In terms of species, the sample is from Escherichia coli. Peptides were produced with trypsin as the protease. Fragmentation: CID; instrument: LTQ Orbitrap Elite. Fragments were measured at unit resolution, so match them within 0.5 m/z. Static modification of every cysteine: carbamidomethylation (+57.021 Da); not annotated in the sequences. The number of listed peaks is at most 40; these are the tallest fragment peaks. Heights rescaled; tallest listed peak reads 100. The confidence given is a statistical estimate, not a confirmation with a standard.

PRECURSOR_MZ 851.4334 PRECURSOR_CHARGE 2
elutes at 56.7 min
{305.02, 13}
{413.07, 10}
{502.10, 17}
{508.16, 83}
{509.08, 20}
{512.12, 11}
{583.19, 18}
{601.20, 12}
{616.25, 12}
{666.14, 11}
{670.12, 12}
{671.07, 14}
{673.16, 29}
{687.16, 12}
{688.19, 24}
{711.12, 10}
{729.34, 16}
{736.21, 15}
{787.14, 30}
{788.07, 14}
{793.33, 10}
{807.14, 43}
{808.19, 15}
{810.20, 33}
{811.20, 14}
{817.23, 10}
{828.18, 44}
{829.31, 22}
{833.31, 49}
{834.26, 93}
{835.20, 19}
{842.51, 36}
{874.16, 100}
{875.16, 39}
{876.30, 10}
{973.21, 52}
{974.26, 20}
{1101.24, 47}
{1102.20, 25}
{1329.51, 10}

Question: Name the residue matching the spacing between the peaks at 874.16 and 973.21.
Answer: Peak-to-peak difference 99.05; matches valine (V), residue mass 99.07.

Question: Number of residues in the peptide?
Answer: Number of residues: 16.

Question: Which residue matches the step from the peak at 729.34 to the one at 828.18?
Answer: The gap is 98.84, which matches valine (V), residue mass 99.07.

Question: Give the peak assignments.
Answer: 502.10 -> y4+; 583.19 -> b6-H2O+; 601.20 -> b6+; 616.25 -> y5+; 673.16 -> y6+; 711.12 -> b7-H2O+; 729.34 -> b7+; 787.14 -> y7+; 788.07 -> y7+ isotope; 810.20 -> b8-H2O+; 828.18 -> b8+; 829.31 -> b8+ isotope; 842.51 -> parent-H2O++; 874.16 -> y8+; 875.16 -> y8+ isotope; 973.21 -> y9+; 974.26 -> y9+ isotope; 1101.24 -> y10+; 1102.20 -> y10+ isotope; 1329.51 -> y12+

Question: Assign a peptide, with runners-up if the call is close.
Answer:
1. ATLSDIQVSNGNQQAR - 0.99

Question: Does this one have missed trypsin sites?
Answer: It has none.

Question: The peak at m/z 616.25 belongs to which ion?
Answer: The ion y5+ gives the peak at m/z 616.25; it corresponds to the last 5 residues (NQQAR), charge 1+.

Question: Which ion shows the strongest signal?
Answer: It is y8+ at m/z 874.16: the last 8 residues (SNGNQQAR), charge 1+.